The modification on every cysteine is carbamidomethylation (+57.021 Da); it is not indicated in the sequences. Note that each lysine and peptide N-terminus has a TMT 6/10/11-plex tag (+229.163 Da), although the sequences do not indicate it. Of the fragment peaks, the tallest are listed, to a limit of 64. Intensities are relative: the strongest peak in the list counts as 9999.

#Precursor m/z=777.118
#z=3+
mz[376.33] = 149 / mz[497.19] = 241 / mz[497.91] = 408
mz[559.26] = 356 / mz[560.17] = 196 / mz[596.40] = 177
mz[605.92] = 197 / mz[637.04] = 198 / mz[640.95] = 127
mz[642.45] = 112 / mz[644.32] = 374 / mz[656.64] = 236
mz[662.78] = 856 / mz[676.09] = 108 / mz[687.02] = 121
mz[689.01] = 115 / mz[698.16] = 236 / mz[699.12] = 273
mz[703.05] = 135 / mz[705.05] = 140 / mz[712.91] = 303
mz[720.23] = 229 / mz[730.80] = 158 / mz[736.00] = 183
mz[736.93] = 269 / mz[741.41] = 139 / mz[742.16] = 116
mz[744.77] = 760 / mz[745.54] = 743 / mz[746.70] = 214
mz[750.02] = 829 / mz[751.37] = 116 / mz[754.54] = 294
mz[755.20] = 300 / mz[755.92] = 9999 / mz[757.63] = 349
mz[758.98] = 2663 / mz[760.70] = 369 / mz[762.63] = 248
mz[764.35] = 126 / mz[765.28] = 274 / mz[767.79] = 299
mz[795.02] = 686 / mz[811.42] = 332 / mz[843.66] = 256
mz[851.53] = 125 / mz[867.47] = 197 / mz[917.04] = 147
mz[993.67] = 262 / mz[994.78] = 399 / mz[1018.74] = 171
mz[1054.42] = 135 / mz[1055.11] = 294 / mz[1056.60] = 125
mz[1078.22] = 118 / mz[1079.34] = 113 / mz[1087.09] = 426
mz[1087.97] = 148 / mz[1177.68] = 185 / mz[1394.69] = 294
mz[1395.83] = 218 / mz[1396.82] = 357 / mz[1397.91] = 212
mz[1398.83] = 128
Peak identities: nothing assigned
Ranking: no peptide assigned

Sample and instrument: Species: Saccharomyces cerevisiae. Yeast proteome changes during the heat shock response were quantified with TMT 2-plex labelling to assess the precision of peptide-level quantitation using multinotch MS3. Each labelled mix combines two conditions, was fractionated by basic-pH reversed-phase chromatography, and was analysed as a series of fractions; three such experiments were run. Recorded for this sample: run type: fraction series; method: TMT 2-plex, multinotch SPS-MS3, Orbitrap Fusion; fraction: super-fraction 8. Fragments were measured at unit resolution, so match them within 0.5 m/z.